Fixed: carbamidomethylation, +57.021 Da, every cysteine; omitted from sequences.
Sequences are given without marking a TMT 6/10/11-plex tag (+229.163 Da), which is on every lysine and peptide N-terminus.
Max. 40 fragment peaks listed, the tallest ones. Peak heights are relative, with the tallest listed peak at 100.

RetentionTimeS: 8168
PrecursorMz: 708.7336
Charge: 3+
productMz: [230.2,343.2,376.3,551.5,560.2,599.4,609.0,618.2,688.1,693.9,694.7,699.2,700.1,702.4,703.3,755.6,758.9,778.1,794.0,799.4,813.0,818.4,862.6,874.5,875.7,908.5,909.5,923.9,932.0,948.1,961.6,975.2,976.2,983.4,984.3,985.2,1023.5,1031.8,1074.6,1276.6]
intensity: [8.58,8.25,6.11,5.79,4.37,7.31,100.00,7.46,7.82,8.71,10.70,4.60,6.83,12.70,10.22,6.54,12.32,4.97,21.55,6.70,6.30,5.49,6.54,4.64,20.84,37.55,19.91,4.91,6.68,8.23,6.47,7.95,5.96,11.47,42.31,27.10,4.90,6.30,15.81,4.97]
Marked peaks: b6^2 (551.5), b7^2 (609.0), b8^2 (702.4), y10^2 (755.6), b9^2 (758.9), b10^2 (794.0), y12^2 (862.6), b11^2 (875.7), y7 (908.5), y7 iso1 (909.5), b12^2 (932.0), y8 (1023.5)
Match: GNTLKEDWIAYISR
Conf.: secure, 99%
Modified residues: only the fixed ones
Explained intensity: 49%
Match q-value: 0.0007
Taxon: Homo sapiens
Stretches of unproven order: G1-N2, T3-L4, K5-E6, S13-R14

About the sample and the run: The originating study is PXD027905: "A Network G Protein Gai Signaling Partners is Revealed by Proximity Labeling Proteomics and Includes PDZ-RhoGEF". The analysed material came from Homo sapiens. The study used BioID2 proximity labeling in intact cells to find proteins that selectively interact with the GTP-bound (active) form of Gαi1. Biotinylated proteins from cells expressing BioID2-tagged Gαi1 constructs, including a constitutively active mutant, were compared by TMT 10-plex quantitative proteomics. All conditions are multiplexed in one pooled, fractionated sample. Peptides were produced with trypsin as the protease. Fragmentation: CID; instrument: Orbitrap Fusion. Low-resolution MS/MS; allow 0.5 m/z on fragment masses.